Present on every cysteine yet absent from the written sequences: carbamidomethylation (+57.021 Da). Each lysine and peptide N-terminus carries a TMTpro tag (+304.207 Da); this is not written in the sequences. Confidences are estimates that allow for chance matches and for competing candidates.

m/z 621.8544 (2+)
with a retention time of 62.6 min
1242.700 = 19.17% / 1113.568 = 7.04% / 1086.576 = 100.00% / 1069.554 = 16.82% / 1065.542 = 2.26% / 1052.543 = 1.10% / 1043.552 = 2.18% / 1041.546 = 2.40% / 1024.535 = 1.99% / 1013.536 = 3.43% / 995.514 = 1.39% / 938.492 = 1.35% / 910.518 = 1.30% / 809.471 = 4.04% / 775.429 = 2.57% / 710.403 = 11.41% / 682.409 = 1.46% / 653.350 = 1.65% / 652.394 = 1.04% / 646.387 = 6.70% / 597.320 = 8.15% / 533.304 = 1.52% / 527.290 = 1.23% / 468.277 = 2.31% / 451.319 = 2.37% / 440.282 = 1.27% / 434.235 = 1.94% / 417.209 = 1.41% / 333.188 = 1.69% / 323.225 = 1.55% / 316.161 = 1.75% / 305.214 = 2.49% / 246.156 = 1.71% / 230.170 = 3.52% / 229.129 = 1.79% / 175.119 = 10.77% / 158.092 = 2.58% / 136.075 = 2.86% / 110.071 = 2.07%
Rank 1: YELVTSAR
Posterior probability: 0.99
PTMs: only the fixed ones; Share of listed intensity explained: 37%; Bonds covered: 7 of 7; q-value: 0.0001; Observed mass: 1241.694 Da
Peaks accounted for: 1242.700 [prec], 710.403 [b3], 175.119 [y1], 597.320 [b2], 646.387 [y6], 809.471 [b4], 136.075 [imm. Y], 158.092 [y1-17], 775.429 [y7], 305.214 [intact tag], 468.277 [b1], 434.235 [y4], 229.129 [y2-17], 316.161 [y3-17], 246.156 [y2], 333.188 [y3], 533.304 [y5], 682.409 [a3], 417.209 [y4-17], 910.518 [b5], 440.282 [a1]

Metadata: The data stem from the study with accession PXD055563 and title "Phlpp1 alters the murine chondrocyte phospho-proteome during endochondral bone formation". Species: Mus musculus. Sample conditions: material: chondrocytes; extract: total protein (unenriched); fraction: 04. Cleavage enzyme: trypsin. The mass spectrometer used for acquisition was Orbitrap Fusion Lumos.